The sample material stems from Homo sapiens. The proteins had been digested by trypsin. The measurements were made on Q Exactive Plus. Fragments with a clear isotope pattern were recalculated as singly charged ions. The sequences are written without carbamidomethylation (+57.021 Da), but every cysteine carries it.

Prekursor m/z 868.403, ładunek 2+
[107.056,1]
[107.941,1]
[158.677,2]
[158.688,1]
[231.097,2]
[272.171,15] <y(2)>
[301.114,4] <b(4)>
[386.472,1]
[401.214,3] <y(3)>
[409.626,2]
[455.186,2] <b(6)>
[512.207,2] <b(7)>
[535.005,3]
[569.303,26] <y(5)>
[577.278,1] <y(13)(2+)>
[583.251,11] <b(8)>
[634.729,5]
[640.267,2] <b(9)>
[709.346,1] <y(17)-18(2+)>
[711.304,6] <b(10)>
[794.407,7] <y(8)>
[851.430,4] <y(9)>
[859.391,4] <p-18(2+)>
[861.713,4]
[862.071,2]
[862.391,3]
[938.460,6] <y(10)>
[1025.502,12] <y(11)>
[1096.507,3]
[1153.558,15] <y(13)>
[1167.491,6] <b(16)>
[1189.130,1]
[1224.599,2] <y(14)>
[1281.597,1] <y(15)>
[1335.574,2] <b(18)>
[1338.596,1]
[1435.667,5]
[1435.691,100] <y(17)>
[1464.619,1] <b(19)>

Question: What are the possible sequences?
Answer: {"GAGDPGGAGASSGPGAPAEPR": "99%"}

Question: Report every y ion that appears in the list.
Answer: y2, y3, y5, y8, y9, y10, y11, y13, y14, y15 and y17.

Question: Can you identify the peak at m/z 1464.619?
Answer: For m/z 1464.619, the assignment is b(19): the first 19 residues (GAGDPGGAGASSGPGAPAE), charge 1+.

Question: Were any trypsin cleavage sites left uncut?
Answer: No missed cleavages.